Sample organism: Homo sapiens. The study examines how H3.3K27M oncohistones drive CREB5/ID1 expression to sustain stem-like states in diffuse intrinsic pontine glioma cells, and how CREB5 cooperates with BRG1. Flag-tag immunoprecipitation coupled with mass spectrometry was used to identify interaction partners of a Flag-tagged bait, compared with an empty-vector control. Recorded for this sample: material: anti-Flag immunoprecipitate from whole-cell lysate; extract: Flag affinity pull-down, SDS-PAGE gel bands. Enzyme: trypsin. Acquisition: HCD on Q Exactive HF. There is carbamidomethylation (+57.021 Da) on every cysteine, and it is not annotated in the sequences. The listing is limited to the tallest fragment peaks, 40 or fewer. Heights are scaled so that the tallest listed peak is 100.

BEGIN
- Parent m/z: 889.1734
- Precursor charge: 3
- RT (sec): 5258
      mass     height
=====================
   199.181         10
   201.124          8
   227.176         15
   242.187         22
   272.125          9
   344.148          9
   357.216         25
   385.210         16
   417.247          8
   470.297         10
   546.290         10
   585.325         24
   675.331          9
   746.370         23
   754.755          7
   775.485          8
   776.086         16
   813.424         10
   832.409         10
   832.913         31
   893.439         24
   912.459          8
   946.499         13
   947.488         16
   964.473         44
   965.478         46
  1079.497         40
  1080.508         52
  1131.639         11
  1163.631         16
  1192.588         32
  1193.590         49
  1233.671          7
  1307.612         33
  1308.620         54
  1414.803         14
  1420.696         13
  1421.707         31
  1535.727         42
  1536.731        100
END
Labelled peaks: 199.18 -> a2, 227.18 -> b2, 775.49 -> y6, 776.09 -> y20^3+, 1163.63 -> y20^2+, 1233.67 -> b11-H2O, 1414.80 -> y12
Possible peptides:
1) IILPPEKELAM[Oxidation]PGEDLKFNLILR (0.60)